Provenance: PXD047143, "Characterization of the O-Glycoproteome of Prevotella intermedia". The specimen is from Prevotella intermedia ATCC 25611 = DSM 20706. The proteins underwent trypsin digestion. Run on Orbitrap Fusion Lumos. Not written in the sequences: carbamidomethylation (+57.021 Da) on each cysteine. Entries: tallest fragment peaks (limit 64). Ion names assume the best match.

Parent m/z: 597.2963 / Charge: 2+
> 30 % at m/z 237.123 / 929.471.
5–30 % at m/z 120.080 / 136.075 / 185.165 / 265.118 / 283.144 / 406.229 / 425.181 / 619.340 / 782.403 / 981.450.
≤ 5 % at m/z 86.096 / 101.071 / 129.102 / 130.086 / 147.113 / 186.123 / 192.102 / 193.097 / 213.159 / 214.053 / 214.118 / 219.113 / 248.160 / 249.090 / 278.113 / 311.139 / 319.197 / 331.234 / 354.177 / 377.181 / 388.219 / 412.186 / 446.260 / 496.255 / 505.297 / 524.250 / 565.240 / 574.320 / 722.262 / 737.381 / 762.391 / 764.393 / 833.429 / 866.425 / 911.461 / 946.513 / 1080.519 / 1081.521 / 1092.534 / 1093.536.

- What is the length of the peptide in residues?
  Length: 10 residues.

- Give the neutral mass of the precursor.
  1192.578 Da, calculated as (m/z − 1.00728) × 2.

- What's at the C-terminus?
  That is lysine (K).

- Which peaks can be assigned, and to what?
  y1 at 147.113, y2 at 248.160, y3 at 319.197, y4 at 406.229, y5 at 505.297, y6 at 619.340, y7 at 782.403, y8 at 929.471, y9 at 1092.534, b2 at 265.118, b3 at 412.186, y1-H2O at 129.102, y1-NH3 at 130.086, y4-H2O at 388.219, y7-H2O at 764.393, y8-H2O at 911.461, a2 at 237.123, NV-CO internal at 186.123, NV internal at 214.118, YN internal at 278.113, YF-CO internal at 283.144, YF internal at 311.139, YNV internal at 377.181, FYN internal at 425.181, FYNV internal at 524.250, immonium F at 120.080, immonium Y at 136.075, y9 13C at 1093.536

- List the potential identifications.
  * TYFYNVSATK | almost certain, 99%
Further peaks fit a co-eluting peptide: LVDEYQDAIK (2+), giving b2 at 213.159, y3 at 331.234, y4 at 446.260, y5 at 574.320, y6 at 737.381, y7 at 866.425, y8 at 981.450, y9 at 1080.519